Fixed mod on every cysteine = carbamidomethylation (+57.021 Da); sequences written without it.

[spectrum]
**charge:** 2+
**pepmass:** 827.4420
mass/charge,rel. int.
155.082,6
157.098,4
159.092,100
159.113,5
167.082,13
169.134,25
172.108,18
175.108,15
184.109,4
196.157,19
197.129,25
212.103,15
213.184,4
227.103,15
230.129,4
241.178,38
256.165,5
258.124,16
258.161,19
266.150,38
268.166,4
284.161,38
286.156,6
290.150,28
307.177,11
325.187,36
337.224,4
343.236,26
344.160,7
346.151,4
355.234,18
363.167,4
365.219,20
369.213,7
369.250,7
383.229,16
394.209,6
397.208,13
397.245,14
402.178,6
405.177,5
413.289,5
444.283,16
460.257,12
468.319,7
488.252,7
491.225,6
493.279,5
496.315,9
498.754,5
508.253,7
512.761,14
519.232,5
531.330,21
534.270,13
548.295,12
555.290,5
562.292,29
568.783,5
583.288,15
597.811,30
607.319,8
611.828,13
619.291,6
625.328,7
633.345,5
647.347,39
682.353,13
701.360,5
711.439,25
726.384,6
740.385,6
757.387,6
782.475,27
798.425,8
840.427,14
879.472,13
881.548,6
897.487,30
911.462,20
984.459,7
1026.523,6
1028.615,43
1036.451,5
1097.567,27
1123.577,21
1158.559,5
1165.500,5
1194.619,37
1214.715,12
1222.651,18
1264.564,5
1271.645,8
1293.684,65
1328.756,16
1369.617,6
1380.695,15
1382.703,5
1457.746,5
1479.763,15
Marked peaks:
175.108	y2
757.387	y7
1158.559	y10
1271.645	y11
1457.746	y13
197.129	b2
284.161	b3
383.229	b4
496.315	b5
897.487	b8
1123.577	b10
562.292	b10 2+
1222.651	b11
611.828	b11 2+
1293.684	b12
647.347	b12 2+
1479.763	b13
740.385	b13 2+
157.098	y2-H2O
266.150	b3-H2O
365.219	b4-H2O
879.472	b8-H2O
169.134	a2
256.165	a3
355.234	a4
468.319	a5
397.208	int PEVA
397.245	int PSVI
402.178	int YTH
583.288	int PEVAW
682.353	int PEVAWV
159.092	Imm-W
Best candidate: VPSVIYTHPEVAWVG
Confidence: 90%
PTMs: none; Molecular formula: C79H116N18O21; Calculated monoisotopic mass: 1652.8562 Da; Bonds covered: 9 of 14; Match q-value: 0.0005; Organism: Mus musculus; Measured neutral mass: 1652.869 Da; Order taken from the database: V1-P2, Y6-H8, P9-E10, V14-G15

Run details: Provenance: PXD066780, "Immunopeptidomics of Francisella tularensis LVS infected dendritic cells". Keep in mind that nobody digested this sample with a protease before measuring it. MS/MS acquired on Q Exactive.